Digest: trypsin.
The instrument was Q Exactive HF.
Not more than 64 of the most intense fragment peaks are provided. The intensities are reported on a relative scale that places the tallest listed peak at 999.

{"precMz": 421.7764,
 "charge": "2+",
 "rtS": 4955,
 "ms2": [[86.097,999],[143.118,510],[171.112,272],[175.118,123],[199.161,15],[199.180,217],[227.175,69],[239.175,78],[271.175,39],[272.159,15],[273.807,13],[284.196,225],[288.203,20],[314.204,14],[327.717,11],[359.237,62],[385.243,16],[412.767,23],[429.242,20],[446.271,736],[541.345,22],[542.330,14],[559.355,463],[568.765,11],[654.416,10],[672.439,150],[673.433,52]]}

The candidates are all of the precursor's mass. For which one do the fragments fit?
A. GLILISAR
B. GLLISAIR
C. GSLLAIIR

It is B, GLLISAIR.

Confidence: near certain
Fragment assignments:
175.118  y1
288.203  y2
359.237  y3
446.271  y4
559.355  y5
672.439  y6
171.112  b2
284.196  b3
271.175  y2-NH3
429.242  y4-NH3
541.345  y5-H2O
542.330  y5-NH3
327.717  y6-H2O++
143.118  a2
412.767  precursor-H2O++
199.180  internal LL-CO
227.175  internal LL
272.159  internal ISA
314.204  internal LIS
385.243  internal LISA
86.097  imm. L/I